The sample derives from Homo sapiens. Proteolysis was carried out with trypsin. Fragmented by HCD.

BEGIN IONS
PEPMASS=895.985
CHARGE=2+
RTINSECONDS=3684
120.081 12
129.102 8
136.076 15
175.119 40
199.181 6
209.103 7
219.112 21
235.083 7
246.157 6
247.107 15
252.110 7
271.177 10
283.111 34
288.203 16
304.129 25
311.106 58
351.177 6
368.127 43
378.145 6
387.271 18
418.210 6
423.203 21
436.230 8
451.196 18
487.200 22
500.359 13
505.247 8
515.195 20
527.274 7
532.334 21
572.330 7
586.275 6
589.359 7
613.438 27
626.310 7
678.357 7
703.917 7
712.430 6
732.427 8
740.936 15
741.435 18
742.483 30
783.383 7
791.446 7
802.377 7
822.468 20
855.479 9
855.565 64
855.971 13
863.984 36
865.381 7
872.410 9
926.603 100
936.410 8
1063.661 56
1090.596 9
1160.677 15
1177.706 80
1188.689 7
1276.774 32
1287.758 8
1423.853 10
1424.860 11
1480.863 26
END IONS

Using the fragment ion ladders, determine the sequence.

Neutral precursor mass: 1789.955 Da, from m/z 895.985 at charge 2+.

y ions read from the C-terminal end; the starting point is water plus a proton (19.018):
y1 175.119: +156.101 = R
y2 288.203: +113.084 = L/I
y3 387.271: +99.068 = V
y4 500.359: +113.088 = L/I
y5 613.438: +113.079 = L/I
y6 742.483: +129.045 = E
y7 855.565: +113.082 = L/I
y8 926.603: +71.038 = A
y9 1063.661: +137.058 = H
y10 1177.706: +114.045 = N
y11 1276.774: +99.068 = V
y12 1423.853: +147.079 = F
y13 1480.863: +57.010 = G
Gap from the last y ion to MH+: 310.10 = a mass that would fit M(+15.99) + Y

Here is the b series, read from the N-terminus and starting from a proton (1.007):
b2 311.106: +310.099 = a mass that would fit M(+15.99) + Y
b3 368.127: +57.021 = G
b4 515.195: +147.068 = F
b 936.410: +421.215 = a gap that this step does not resolve

The steps fix <gap 310.099>GFVNHALELLVLR, where a mass stands for residues that they leave open. Leu and Ile weigh the same, so both are written L.

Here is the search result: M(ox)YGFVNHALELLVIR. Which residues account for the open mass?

M(ox)Y weighs 310.099, for the gap of 310.099.
Calculated mass 1789.955 Da; observed 1789.955 Da.

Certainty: near certain, 99%
Peak labels: 175.119: y1, 288.203: y2, 387.271: y3, 500.359: y4, 613.438: y5, 742.483: y6, 855.565: y7, 926.603: y8, 1063.661: y9, 532.334: y9++, 1177.706: y10, 589.359: y10++, 1276.774: y11, 1423.853: y12, 712.430: y12++, 1480.863: y13, 740.936: y13++, 822.468: y14++, 311.106: b2, 368.127: b3, 515.195: b4, 936.410: b8, 271.177: y2-NH3, 1160.677: y10-NH3, 703.917: y12-NH3++, 732.427: y13-NH3++, 247.107: b2-CH4SO, 304.129: b3-CH4SO, 451.196: b4-CH4SO, 872.410: b8-CH4SO, 283.111: a2, 487.200: a4, 863.984: prec-CH4SO++, 209.103: internal HA, 252.110: internal NH, 351.177: internal VNH, 418.210: internal GFVN, 436.230: internal NHAL, 120.081: imm. F, 136.076: imm. Y, 741.435: y13++ isotope, 1424.860: y12 isotope